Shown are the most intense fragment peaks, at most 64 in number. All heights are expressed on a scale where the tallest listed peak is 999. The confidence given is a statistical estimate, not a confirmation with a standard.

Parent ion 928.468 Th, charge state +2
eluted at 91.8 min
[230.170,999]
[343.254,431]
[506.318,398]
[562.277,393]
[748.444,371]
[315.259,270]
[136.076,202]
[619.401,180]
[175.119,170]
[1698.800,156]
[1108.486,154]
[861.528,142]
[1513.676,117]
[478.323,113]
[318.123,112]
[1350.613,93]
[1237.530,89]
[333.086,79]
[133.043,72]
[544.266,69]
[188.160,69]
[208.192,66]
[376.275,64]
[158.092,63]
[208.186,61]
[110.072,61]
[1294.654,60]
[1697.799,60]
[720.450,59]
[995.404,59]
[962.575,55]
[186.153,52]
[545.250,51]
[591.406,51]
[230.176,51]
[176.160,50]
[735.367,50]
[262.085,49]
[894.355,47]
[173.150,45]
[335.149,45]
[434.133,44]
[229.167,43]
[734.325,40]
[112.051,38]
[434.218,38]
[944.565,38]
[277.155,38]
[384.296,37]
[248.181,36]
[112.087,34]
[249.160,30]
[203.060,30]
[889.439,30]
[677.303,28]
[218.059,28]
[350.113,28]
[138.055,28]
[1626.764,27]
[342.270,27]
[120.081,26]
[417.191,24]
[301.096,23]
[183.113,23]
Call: (+229.16)-LYLELTC(+57.02)GDQVC(+57.02)R (confidence 99%)
Mods: a TMT 6/10/11-plex tag on the N-terminus, carbamidomethylation on C7 and carbamidomethylation on C12
Formula: C76[13C]4H131N20[15N]O25S2
Monoisotopic mass: 1854.9171 Da
Share of listed intensity explained: 82%
Cleavages seen: 12 of 12
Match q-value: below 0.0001
Source protein: Retinol-binding protein 2 (RBP2, P50120)
Residues: 116-128
Organism: Homo sapiens
Precursor neutral mass: 1854.921 Da
Order not fixed by the main ion series: none
Peak labels: y1 (175.119), y2 (335.149), y3 (434.218), y4 (562.277), y5 (677.303), y6 (734.325), y7 (894.355), y8 (995.404), y9 (1108.486), y10 (1237.530), y11 (1350.613), y12 (1513.676), b1 (343.254), b2 (506.318), b3 (619.401), b4 (748.444), b5 (861.528), b6 (962.575), b9 (1294.654), y1-NH3 (158.092), y2-NH3 (318.123), y3-NH3 (417.191), y4-H2O (544.266), y4-NH3 (545.250), b6-H2O (944.565), a1 (315.259), a2 (478.323), a3 (591.406), a4 (720.450), C(+57.02)G internal (218.059), YL-CO internal (249.160), TC(+57.02) internal (262.085), YL internal (277.155), C(+57.02)GD internal (333.086), TC(+57.02)GD internal (434.133), imm. R-NH3 (112.087), imm. C(cam) (133.043), imm. Y (136.076), cleaved tag (230.170)

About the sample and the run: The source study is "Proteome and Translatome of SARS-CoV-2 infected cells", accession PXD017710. Organism: Homo sapiens. The sample: run type: fraction series; material: cells; fraction: 4. Enzyme used for proteolysis: trypsin. Which instrument and fragmentation? Q Exactive HF and HCD.